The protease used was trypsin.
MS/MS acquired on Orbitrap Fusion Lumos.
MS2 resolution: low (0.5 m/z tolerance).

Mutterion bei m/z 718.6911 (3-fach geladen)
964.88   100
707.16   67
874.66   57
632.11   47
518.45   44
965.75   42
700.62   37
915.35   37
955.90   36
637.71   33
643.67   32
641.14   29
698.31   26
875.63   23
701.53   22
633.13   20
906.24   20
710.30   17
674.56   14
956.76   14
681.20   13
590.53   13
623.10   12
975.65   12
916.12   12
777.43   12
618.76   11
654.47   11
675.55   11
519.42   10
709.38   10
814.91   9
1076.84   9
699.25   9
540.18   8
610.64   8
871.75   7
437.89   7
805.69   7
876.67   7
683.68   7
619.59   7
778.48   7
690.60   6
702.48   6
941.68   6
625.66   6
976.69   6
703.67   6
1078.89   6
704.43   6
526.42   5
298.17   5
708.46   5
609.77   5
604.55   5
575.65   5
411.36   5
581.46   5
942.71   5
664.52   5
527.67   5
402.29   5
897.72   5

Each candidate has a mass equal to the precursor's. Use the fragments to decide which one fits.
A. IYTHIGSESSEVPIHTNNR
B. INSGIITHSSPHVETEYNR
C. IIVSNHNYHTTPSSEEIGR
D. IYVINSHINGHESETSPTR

Answer C: IIVSNHNYHTTPSSEEIGR. Matches among the b and y ions: 4 for A, 4 for B, 16 for C and 5 for D.

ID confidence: confident, 99%
Fragment assignments:
a(3)	298.17
y(8)^2	437.89
b(10)^2	590.53
b(11)-18^2	632.11
b(11)^2	641.14
y(17)^3	643.67
b(6)	664.52
y(7)	777.43
y(8)	874.66
y(8) isotope	875.63
y(16)^2	915.35
b(8)	941.68
y(17)^2	964.88
y(9)	975.65
y(9) isotope	976.69